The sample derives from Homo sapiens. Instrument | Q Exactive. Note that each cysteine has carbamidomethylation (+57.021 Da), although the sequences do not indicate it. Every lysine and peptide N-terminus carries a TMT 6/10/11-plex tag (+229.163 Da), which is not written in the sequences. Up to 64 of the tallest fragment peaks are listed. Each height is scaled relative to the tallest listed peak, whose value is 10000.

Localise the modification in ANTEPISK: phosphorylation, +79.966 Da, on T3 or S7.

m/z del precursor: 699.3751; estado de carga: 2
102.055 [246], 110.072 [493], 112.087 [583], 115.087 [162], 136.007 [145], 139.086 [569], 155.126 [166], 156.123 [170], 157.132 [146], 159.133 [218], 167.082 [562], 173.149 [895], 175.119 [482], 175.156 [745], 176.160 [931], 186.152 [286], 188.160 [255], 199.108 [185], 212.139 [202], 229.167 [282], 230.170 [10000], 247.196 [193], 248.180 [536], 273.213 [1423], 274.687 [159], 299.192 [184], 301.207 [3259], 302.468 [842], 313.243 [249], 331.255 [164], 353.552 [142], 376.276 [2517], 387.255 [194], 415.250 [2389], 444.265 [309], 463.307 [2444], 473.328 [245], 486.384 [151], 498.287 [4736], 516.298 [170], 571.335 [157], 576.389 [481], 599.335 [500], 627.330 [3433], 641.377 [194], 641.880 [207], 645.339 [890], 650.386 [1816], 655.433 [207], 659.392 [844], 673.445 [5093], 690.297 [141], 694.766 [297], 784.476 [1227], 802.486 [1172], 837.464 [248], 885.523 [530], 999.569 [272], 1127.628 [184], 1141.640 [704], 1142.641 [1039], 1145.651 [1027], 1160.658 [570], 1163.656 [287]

For y2 at 463.307, y4 at 673.445 and y5 at 802.486, T3 gives a match and placement on S7 gives none. Site assignment: T3 (ANT(ph)EPISK).

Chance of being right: 99%
Peak assignments: tag ion 230.17, y4 673.45, b3-H3PO4 498.29, b4-H3PO4 627.33, b1 301.21, y1 376.28, y2 463.31, b2 415.25, precursor-H3PO4++ 650.39, a1 273.21, y5-H2O 784.48, y5 802.49, y6-H3PO4 885.52, y3 576.39, y7-H3PO4 999.57, b6-H3PO4 837.46, immonium E 102.06, y4-H2O 655.43, a2 387.26